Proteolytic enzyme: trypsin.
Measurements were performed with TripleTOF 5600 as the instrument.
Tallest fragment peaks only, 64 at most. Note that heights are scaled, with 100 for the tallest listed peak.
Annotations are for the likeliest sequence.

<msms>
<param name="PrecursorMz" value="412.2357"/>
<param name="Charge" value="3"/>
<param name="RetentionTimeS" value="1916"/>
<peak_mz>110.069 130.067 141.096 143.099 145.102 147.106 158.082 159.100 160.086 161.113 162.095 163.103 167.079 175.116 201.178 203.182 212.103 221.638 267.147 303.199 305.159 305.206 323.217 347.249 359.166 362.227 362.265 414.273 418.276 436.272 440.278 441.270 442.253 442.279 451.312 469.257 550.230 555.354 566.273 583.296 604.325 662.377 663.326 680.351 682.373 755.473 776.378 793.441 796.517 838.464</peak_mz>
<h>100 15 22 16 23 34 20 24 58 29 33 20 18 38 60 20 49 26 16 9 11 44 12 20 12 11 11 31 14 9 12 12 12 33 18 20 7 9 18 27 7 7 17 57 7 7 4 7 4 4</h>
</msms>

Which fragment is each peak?
175.116 y1
469.257 y3
583.296 y4
680.351 y5
793.441 y6
442.279 b1
221.638 b1^2
555.354 b2
305.159 y2-NH3
566.273 y4-NH3
663.326 y5-NH3
414.273 a1
110.069 imm H

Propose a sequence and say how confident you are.
(+304.21)-HLPNFFR - very high, 99%